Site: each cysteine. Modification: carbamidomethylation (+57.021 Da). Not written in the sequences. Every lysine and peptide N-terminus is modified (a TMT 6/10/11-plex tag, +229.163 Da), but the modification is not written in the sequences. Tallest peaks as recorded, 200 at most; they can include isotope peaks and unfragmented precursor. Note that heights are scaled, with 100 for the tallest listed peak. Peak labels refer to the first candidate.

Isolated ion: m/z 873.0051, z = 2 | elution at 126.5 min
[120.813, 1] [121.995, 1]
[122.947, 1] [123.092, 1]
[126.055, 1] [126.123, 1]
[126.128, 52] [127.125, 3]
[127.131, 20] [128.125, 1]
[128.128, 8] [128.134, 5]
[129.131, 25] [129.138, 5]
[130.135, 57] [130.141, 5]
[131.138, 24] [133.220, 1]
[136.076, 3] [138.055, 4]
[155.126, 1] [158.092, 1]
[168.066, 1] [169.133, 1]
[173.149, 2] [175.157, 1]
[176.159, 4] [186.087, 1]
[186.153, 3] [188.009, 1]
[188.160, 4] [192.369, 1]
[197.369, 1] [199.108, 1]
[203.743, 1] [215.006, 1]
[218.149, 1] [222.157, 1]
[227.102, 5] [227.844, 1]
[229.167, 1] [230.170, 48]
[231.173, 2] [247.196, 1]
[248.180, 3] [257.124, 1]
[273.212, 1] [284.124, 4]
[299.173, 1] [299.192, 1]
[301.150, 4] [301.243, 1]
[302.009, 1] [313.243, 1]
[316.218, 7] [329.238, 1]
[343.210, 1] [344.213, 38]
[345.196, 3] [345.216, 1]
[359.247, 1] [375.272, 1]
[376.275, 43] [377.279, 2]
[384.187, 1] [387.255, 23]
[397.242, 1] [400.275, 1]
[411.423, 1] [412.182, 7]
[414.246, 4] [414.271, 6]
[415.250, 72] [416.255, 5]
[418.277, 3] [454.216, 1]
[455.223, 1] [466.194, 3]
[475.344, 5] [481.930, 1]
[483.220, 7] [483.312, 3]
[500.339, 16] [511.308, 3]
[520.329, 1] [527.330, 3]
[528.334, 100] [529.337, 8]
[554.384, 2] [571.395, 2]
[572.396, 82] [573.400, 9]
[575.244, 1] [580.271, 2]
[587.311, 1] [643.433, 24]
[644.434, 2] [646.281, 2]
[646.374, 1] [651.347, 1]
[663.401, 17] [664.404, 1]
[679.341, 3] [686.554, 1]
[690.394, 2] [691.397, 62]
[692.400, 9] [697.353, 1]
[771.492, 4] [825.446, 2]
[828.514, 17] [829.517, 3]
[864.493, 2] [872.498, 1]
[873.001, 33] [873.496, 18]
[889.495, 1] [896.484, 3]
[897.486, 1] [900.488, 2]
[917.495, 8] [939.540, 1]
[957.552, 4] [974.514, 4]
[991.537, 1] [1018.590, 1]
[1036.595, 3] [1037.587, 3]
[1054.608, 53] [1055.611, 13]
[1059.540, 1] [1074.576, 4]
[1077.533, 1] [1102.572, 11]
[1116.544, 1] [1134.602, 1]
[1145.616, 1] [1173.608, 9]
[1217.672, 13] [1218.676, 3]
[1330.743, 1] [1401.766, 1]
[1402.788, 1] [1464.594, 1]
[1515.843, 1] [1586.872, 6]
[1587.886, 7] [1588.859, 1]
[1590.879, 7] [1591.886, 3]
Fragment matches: 376.275 y1 +K; 475.344 y2 +V; 572.396 y3 +P; 643.433 y4 +A; 771.492 y5 +Q; 828.514 y6 +G; 957.552 y7 +E; 1054.608 y8 +P; 1217.672 y9 +Y; 344.213 b1 +N; 415.250 b2 +A; 528.334 b3 +L; 691.397 b4 +Y; 917.495 b6 +PE; 974.514 b7 +G; 1102.572 b8 +Q; 1173.608 b9 +A; 359.247 y1-NH3; 554.384 y3-H2O; 939.540 y7-H2O; 1036.595 y8-H2O; 397.242 b2-H2O; 511.308 b3-NH3; 316.218 a1; 387.255 a2; 500.339 a3; 663.401 a4; 889.495 a6; 1074.576 a8; 1145.616 a9; 864.493 p-NH3 2+; 873.001 p 2+; 158.092 int GQ-CO; 186.087 int GQ; 199.108 int PE-CO; 227.102 int PE; 257.124 int GQA; 284.124 int PEG; 412.182 int PEGQ; 483.220 int PEGQA; 580.271 int PEGQAP; 136.076 Y immonium; 230.170 tag ion; 126.123 reporter; 126.128 reporter; 127.125 reporter; 127.131 reporter; 128.125 reporter; 128.128 reporter; 128.134 reporter; 129.131 reporter; 129.138 reporter; 130.135 reporter; 130.141 reporter; 131.138 reporter; 231.173 tag ion M+1; 345.216 b1 M+1; 377.279 y1 M+1; 416.255 b2 M+1; 529.337 b3 M+1; 573.400 y3 M+1; 644.434 y4 M+1; 664.404 a4 M+1; 692.400 b4 M+1; 829.517 y6 M+1; 873.496 p 2+ M+1; 1055.611 y8 M+1; 1218.676 y9 M+1
Best candidate: NALYPEGQAPVK (firm)
Modified residues: only the fixed ones
Error: +1.8 ppm
Cleavages seen: 11 of 11
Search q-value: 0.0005
Source protein: Transgelin-2 (TAGLN2, P37802)
Protein's organism: Homo sapiens
Precursor neutral mass: 1743.996 Da
Specificity: one end was not made by the enzyme

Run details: Material from Homo sapiens was analysed. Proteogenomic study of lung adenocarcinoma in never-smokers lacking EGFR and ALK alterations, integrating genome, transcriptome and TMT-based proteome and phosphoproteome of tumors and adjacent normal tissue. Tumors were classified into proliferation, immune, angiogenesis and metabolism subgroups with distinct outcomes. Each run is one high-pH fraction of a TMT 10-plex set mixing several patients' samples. Conditions of this sample: material: lung tissue; clinical group: never-smoker lung adenocarcinoma without EGFR or ALK alteration; extract: tryptic peptides, high-pH reversed-phase fraction, global proteome; fraction: 20. Digestion of the proteins employed trypsin. Instrument: Q Exactive, HCD.